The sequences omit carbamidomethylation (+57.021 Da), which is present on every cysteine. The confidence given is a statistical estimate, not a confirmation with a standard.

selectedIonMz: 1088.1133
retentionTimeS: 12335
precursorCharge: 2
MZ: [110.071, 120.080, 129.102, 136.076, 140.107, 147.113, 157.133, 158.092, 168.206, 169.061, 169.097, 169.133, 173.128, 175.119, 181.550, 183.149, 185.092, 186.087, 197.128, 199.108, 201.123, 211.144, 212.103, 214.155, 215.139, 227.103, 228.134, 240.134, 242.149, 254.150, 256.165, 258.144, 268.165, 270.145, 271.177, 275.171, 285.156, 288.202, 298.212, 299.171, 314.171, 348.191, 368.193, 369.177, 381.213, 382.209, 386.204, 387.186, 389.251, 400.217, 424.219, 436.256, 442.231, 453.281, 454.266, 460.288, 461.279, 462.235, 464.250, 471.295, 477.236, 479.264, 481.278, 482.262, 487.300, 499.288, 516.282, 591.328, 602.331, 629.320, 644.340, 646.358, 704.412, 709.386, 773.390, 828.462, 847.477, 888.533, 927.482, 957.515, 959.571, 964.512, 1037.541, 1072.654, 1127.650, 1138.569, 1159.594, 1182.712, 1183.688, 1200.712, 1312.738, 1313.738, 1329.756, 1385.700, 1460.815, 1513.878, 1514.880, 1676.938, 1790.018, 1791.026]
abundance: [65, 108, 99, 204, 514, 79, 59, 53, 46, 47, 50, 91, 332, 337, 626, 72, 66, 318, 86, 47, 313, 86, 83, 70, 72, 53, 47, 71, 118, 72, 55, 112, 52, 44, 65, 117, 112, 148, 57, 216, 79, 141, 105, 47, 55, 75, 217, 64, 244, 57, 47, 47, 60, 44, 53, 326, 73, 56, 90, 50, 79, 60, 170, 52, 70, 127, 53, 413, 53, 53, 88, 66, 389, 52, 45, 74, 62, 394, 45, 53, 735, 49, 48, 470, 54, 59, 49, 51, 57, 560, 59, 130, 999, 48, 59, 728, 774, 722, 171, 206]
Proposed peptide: TVGQLYK(prop)EQLAK(prop)LMATLR
Conf.: very likely, 90%
Mods: propionylation on K7 and propionylation on K12
Elemental formula: C98H167N25O28S
Mass error: -0.6 ppm
Matched intensity: 73%
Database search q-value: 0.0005
From protein: Myosin-9 (MYH9, P35579)
Position in protein: 645-662
Peak labels: 175.119 is y1 | 288.202 is y2 | 389.251 is y3 | 460.288 is y4 | 591.328 is y5 | 704.412 is y6 | 888.533 is y7 | 959.571 is y8 | 1072.654 is y9 | 1200.712 is y10 | 1329.756 is y11 | 1513.878 is y12 | 1676.938 is y13 | 1790.018 is y14 | 201.123 is b2 | 258.144 is b3 | 386.204 is b4 | 499.288 is b5 | 158.092 is y1-NH3 | 271.177 is y2-NH3 | 1182.712 is y10-H2O | 1183.688 is y10-NH3 | 1312.738 is y11-NH3 | 240.134 is b3-H2O | 368.193 is b4-H2O | 369.177 is b4-NH3 | 481.278 is b5-H2O | 482.262 is b5-NH3 | 828.462 is b7-H2O | 173.128 is a2 | 471.295 is a5 | 186.087 is int GQ | 197.128 is int TL-H2O | 214.155 is int QL-CO | 215.139 is int TL | 242.149 is int QL | 256.165 is int AK(prop) | 285.156 is int VGQ | 298.212 is int K(prop)L | 299.171 is int GQL | 314.171 is int K(prop)E | 348.191 is int YK(prop) | 424.219 is int K(prop)EQ-H2O | 442.231 is int K(prop)EQ | 461.279 is int LYK(prop) | 462.235 is int GQLY | 477.236 is int YK(prop)E | 136.076 is imm(Y) | 1514.880 is y12 isotope | 1791.026 is y14 isotope

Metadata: The study covers Escherichia coli and Homo sapiens. Protease: trypsin. How were the spectra acquired? On Orbitrap Eclipse, using HCD.